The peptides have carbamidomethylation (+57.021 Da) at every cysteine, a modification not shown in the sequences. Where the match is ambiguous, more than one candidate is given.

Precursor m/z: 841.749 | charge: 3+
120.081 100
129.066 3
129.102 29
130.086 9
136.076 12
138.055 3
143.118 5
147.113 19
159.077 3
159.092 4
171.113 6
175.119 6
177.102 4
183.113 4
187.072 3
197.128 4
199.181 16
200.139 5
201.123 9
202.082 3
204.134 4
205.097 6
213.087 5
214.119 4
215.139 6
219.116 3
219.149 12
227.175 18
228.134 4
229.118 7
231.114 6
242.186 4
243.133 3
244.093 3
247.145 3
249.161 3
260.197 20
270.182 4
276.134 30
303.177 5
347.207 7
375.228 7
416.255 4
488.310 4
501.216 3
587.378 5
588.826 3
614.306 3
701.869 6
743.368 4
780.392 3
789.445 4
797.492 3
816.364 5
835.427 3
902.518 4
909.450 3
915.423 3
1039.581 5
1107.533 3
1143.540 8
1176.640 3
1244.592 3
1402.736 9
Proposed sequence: AGFVESDSNLTPEHHLSDVLDLK
Match confidence: very strong, 99%
Runners-up: none
Molecular formula: C110H171N29O39; Theoretical neutral mass: 2522.2289 Da; Matched intensity: 66%; Cleavages seen: 12 of 22; Source protein: Inosine-5'-monophosphate dehydrogenase (guaB, Q73JB0); Precursor neutral mass: 2522.225 Da; Residues whose order the peaks leave open: A1-G2, V4-T11, P12-E13, S17-D18
Fragment annotation:
120.081 100 immonium F
129.066 3 b2
129.102 29 y1-H2O
130.086 9 y1-NH3
136.076 12 n/a
138.055 3 n/a
143.118 5 n/a
147.113 19 y1
159.077 3 n/a
159.092 4 n/a
171.113 6 n/a
175.119 6 n/a
177.102 4 int. GF-CO
183.113 4 int. LS-H2O
187.072 3 n/a
197.128 4 int. LT-H2O
199.181 16 n/a
200.139 5 int. NL-CO
201.123 9 int. LS
202.082 3 int. SN
204.134 4 n/a
205.097 6 int. GF
213.087 5 n/a
214.119 4 n/a
215.139 6 int. LT
219.116 3 n/a
219.149 12 int. FV-CO
227.175 18 n/a
228.134 4 int. NL
229.118 7 int. VE
231.114 6 n/a
242.186 4 y2-H2O
243.133 3 n/a
244.093 3 n/a
247.145 3 int. FV
249.161 3 n/a
260.197 20 y2
270.182 4 n/a
276.134 30 b3
303.177 5 n/a
347.207 7 n/a
375.228 7 y3
416.255 4 n/a
488.310 4 y4
501.216 3 n/a
587.378 5 y5
588.826 3 y10^2
614.306 3 int. PEHHL
701.869 6 y12^2
743.368 4 n/a
780.392 3 n/a
789.445 4 y7
797.492 3 n/a
816.364 5 n/a
835.427 3 n/a
902.518 4 y8
909.450 3 n/a
915.423 3 n/a
1039.581 5 y9
1107.533 3 n/a
1143.540 8 n/a
1176.640 3 y10
1244.592 3 n/a
1402.736 9 y12

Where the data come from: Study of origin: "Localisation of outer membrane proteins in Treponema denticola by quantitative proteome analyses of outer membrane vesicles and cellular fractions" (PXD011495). organism=Treponema denticola ATCC 35405. Sample conditions: strain: ATCC 35405. Enzyme used for proteolysis: trypsin. Instrument: Q Exactive.